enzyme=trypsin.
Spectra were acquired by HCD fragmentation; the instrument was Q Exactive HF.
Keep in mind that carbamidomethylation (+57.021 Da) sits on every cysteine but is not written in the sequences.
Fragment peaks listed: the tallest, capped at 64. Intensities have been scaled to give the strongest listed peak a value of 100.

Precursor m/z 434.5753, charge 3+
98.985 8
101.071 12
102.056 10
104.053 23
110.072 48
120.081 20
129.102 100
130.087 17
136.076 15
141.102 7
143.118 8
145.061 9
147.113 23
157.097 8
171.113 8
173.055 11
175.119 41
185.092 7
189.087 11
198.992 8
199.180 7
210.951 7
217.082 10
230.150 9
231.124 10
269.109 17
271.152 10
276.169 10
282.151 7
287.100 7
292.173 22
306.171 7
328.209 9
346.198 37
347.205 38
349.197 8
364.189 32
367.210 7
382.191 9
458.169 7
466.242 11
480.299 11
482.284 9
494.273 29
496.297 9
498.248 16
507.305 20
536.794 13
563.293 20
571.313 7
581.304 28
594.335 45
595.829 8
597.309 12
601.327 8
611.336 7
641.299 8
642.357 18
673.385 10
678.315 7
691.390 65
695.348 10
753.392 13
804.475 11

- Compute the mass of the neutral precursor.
  It comes to 1300.704 Da, via (m/z − 1.00728) × 3.

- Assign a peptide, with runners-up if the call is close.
  TKHMLPSGFRK (confidence 99%)

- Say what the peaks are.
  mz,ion
147.113,y1
507.305,y4
594.335,y5
691.390,y6
346.198,y6^2
804.475,y7
536.794,y9^2
230.150,b2
367.210,b3
498.248,b4
611.336,b5
306.171,b5^2
129.102,y1-H2O
130.087,y1-NH3
673.385,y6-H2O
349.197,b3-H2O
382.191,int HML
104.053,immonium M
110.072,immonium H
120.081,immonium F

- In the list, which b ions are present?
  b2, b3, b4 and b5.

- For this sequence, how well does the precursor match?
  Calculated m/z 434.5764 implies an error of -2.6 ppm.

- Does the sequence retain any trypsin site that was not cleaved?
  2, located after K2 and R10.

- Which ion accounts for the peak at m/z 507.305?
  Identity of m/z 507.305: y4 - the last 4 residues (GFRK), charge 1+.